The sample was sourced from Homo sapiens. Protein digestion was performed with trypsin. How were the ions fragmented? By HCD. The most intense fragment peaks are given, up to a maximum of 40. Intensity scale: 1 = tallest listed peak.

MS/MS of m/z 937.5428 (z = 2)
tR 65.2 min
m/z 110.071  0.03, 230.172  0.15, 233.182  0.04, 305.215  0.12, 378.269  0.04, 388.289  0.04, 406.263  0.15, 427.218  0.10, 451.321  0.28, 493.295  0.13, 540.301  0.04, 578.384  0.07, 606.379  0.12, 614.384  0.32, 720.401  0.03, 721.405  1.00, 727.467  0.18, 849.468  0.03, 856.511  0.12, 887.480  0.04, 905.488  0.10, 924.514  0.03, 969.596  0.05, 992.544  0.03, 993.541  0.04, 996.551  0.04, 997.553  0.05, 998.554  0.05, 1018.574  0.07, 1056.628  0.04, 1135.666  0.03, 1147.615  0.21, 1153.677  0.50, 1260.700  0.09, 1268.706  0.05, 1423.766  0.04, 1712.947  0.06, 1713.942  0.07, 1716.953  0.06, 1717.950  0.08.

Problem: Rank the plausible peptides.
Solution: {"(tmtpro)-TSLDPSLEIYK(tmtpro)": "firm"}

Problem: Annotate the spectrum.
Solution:
y1	451.32
y2	614.38
y3	727.47
y4	856.51
y5	969.60
y6	1056.63
y7	1153.68
y8	1268.71
b1	406.26
b2	493.30
b3	606.38
b4	721.41
b6	905.49
b7	1018.57
b8	1147.62
b9	1260.70
b10	1423.77
y7-H2O	1135.67
b6-H2O	887.48
a1	378.27
a3	578.38
int(PSLE)	427.22
int(PSLEI)	540.30
tag ion	305.22

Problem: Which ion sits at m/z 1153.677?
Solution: m/z 1153.677 is y7: the last 7 residues (PSLEIYK), charge 1+.

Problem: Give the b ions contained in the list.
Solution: b1, b2, b3, b4, b6, b7, b8, b9 and b10.

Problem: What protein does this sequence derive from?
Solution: Coiled-coil domain-containing protein 134 (CCDC134, Q9H6E4), residues 26 to 36.

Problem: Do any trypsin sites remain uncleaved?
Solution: Zero missed sites.